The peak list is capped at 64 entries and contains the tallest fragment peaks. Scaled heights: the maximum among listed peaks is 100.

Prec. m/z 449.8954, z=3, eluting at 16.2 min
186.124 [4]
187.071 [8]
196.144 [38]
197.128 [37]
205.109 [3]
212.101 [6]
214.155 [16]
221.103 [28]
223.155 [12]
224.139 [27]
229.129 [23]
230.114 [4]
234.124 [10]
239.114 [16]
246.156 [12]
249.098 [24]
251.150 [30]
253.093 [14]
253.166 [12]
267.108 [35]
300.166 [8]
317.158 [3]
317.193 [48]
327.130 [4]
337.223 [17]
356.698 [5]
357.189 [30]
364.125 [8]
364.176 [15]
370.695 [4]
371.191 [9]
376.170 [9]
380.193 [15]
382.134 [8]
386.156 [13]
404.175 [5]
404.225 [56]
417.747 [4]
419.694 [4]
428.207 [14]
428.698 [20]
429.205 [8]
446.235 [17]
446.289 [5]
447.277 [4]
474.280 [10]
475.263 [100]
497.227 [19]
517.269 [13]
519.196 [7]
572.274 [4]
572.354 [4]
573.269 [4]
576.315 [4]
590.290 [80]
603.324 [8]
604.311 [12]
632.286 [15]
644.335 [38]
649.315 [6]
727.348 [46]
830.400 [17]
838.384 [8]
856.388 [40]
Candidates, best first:
#1 QLLHEHDASAAR: 0.99
PTMs: none
Molecular formula: C56H90N20O19
Theoretical neutral mass: 1346.6691 Da
Bonds covered: 8 of 11
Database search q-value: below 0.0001
Organism: Leishmania mexicana
Measured neutral mass: 1346.664 Da
Fragment ions: 475.263 y5 | 590.290 y6 | 404.225 y4 | 317.193 y3 | 727.348 y7 | 856.388 y8 | 267.108 int(HE) | 251.150 int(LH) | 224.139 b2-H2O | 249.098 int(HE-H2O) | 229.129 y2-NH3 | 428.698 y8^2+ | 497.227 y9^2+ | 337.223 b3-H2O | 239.114 int(HE-CO) | 214.155 a2 | 380.193 int(LHE) | 364.176 y7^2+ | 428.207 b7-H2O^2+ | 253.093 int(HD) | 246.156 y2 | 604.311 b5-NH3 | 223.155 int(LH-CO) | 474.280 b4-H2O | 371.191 b6-NH3^2+ | 300.166 y3-NH3 | 838.384 y8-H2O | 603.324 b5-H2O | 187.071 int(DA) | 364.125 int(EHD-H2O) | 382.134 int(EHD) | 519.196 int(HEHD) | 212.101 int(ASA-H2O) | 230.114 int(ASA) | 572.274 y6-H2O | 419.694 y8-H2O^2+ | 370.695 b6-H2O^2+

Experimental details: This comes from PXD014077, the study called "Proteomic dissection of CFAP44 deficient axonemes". The biological material was derived from Leishmania mexicana MHOM/GT/2001/U1103. Conditions of this sample: strain: MHOM/GT/2001/U1103 Cas9 T7; material: flagellar skeletons (axonemes) of promastigotes; genotype: parental (Cas9 T7); extract: detergent- and salt-insoluble flagellar skeleton fraction. The digest was prepared with trypsin. Spectra from Q Exactive, fragmentation method HCD.